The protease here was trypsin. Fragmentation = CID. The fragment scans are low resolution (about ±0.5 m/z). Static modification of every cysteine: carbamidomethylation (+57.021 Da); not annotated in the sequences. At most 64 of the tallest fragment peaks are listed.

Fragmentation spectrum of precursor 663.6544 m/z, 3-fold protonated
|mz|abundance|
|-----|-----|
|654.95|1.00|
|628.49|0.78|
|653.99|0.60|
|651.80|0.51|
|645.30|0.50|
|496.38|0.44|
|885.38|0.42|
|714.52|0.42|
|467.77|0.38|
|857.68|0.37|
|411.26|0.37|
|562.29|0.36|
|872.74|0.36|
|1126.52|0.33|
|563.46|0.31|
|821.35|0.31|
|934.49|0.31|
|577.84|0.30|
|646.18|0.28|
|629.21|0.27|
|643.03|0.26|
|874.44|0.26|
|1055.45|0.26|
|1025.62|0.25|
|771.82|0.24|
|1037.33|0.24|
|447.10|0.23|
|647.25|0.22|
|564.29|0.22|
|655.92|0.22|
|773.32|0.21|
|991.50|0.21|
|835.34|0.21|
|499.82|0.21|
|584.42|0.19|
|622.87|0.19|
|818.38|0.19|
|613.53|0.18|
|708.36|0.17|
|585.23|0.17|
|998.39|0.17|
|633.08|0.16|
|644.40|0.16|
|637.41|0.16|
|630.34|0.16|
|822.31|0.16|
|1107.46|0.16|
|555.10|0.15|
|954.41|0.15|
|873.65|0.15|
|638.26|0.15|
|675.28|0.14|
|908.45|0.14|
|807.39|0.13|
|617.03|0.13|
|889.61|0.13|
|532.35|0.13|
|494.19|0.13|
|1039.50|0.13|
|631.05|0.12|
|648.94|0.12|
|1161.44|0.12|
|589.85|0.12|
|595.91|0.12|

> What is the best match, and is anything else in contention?
* HENVVELLGYCLDGNTR [0.99]

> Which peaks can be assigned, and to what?
411.26	b7(2+)
447.10	y4
467.77	b8(2+)
496.38	b9(2+)
499.82	y8(2+)
562.29	y5
577.84	b10(2+)
648.94	b11-H2O(2+)
675.28	y6
708.36	b6
714.52	b12(2+)
771.82	b13(2+)
818.38	y7-NH3
821.35	b7
822.31	b7 isotope
835.34	y7
857.68	b15(2+)
934.49	b8
991.50	b9
998.39	y8
1055.45	y9

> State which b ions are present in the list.
b6, b7, b8, b9, b10, b12, b13 and b15.

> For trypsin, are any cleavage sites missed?
Missed cleavages: none.